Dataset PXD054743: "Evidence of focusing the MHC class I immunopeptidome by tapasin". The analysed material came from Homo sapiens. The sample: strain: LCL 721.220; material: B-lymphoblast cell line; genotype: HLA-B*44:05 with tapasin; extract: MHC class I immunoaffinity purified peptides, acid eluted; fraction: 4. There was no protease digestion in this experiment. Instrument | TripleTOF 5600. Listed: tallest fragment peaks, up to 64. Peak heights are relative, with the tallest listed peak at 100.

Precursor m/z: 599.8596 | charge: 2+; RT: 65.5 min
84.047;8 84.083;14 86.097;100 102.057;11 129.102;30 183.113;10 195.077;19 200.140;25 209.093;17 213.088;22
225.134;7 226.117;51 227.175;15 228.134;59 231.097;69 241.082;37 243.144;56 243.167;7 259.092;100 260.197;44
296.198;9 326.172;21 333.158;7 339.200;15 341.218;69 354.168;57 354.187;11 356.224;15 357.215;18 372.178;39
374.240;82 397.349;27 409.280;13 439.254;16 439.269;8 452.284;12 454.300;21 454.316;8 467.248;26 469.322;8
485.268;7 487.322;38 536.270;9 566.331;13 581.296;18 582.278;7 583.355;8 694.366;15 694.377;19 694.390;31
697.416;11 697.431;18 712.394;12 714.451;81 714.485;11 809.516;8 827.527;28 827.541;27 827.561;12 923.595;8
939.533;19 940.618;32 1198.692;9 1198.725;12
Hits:
1) EELLNLINKL, probability 99%
Monoisotopic mass: 1197.6969 Da
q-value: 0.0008
Labelled peaks: 260.197 = y2 | 374.240 = y3 | 487.322 = y4 | 714.451 = y6 | 827.541 = y7 | 940.618 = y8 | 259.092 = b2 | 372.178 = b3 | 485.268 = b4 | 712.394 = b6 | 939.533 = b8 | 243.167 = y2-NH3 | 357.215 = y3-NH3 | 697.431 = y6-NH3 | 923.595 = y8-NH3 | 241.082 = b2-H2O | 354.168 = b3-H2O | 467.248 = b4-H2O | 581.296 = b5-H2O | 582.278 = b5-NH3 | 694.377 = b6-H2O | 231.097 = a2 | 200.140 = internal LN-CO | 227.175 = internal LL | 228.134 = internal LN | 243.144 = internal NK | 341.218 = internal LLN | 454.300 = internal LLNL | 86.097 = L/I immonium